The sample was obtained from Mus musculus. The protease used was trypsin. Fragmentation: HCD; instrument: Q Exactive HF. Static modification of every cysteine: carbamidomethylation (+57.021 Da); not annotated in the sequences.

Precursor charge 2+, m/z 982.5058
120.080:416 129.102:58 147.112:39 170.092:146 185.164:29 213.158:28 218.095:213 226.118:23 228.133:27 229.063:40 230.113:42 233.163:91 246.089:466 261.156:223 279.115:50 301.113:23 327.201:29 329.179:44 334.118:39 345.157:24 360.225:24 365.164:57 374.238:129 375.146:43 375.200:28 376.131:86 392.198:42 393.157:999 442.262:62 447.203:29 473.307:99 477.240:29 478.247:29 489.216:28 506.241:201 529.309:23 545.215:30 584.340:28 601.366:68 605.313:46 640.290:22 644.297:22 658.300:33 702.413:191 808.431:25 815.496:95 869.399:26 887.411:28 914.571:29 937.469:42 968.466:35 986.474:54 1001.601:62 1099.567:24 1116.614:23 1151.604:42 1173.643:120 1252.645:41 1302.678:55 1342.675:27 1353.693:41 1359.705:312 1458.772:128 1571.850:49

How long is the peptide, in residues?
18 residues.

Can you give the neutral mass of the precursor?
Applying (m/z − 1.00728) × 2 yields 1962.997 Da.

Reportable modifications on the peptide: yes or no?
No.

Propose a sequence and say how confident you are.
NMFLVGEGDSVITQVLNK (confidence 99%)

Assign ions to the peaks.
immonium F (120.080), y1-18 (129.102), y1 (147.112), int. LV-28 (185.164), int. LV (213.158), a2 (218.095), int. QV (228.133), b2-17 (229.063), int. TQ (230.113), b2 (246.089), y2 (261.156), int. MF (279.115), int. VLN (327.201), int. TQV (329.179), int. FLV (360.225), a3 (365.164), y3 (374.238), b3-18 (375.146), b3-17 (376.131), int. MFL (392.198), b3 (393.157), int. VITQ (442.262), y4 (473.307), a4 (478.247), b4-17 (489.216), b4 (506.241), y5-17 (584.340), y5 (601.366), b5 (605.313), y6 (702.413), y7 (815.496), y8 (914.571), y9 (1001.601), y10 (1116.614), y11 (1173.643), y12 (1302.678), y13-17 (1342.675), y13 (1359.705), y14 (1458.772), y15 (1571.850)
Probable second peptide in the scan: FAGGDYTTTIEAFISASGR (2+), giving y5 (477.240), y8 (808.431), y9 (937.469), y11 (1151.604), y12 (1252.645), y13 (1353.693)